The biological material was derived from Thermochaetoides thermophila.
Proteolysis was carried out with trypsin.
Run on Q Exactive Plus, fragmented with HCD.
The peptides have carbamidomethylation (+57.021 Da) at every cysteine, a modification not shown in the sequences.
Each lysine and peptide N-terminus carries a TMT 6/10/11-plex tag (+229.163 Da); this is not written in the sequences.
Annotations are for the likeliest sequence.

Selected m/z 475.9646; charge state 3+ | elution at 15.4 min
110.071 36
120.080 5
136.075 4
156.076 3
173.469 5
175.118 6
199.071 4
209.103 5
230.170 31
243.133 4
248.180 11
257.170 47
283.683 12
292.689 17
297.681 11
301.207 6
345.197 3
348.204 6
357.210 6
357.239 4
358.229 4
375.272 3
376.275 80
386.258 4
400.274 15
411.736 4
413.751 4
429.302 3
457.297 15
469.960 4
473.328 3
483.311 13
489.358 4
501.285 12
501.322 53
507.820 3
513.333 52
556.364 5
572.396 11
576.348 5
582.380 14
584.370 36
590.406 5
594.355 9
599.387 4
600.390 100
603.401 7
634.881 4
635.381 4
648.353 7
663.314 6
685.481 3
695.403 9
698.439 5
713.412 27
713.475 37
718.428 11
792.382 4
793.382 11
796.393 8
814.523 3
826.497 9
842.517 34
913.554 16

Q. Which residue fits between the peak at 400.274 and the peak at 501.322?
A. Measured gap 101.048 versus residue mass 101.048: a match to threonine (T).

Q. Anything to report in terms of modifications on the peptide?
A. None.

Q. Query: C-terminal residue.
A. The residue is lysine (K).

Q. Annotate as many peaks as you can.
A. 376.275 -> y1; 513.333 -> y2; 257.170 -> y2 2+; 584.370 -> y3; 292.689 -> y3 2+; 713.412 -> y4; 357.210 -> y4 2+; 826.497 -> y5; 413.751 -> y5 2+; 301.207 -> b1; 400.274 -> b2; 501.322 -> b3; 600.390 -> b4; 713.475 -> b5; 842.517 -> b6; 913.554 -> b7; 695.403 -> y4-H2O; 348.204 -> y4-H2O 2+; 483.311 -> b3-H2O; 582.380 -> b4-H2O; 473.328 -> a3; 572.396 -> a4; 685.481 -> a5; 814.523 -> a6; 469.960 -> p-H2O 3+; 209.103 -> internal AH; 243.133 -> internal IE; 110.071 -> H immonium; 230.170 -> tag ion

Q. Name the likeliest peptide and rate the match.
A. AVTVIEAHK
Estimated probability: 0.99
Alternative assignments: none close

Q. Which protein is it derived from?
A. Putative autophagy protein (CTHT_0002060, G0RZ84, Chaetomium thermophilum), residues 181 to 189.

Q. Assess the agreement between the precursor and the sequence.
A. By calculation the m/z is 475.9658, which means an error of -2.6 ppm.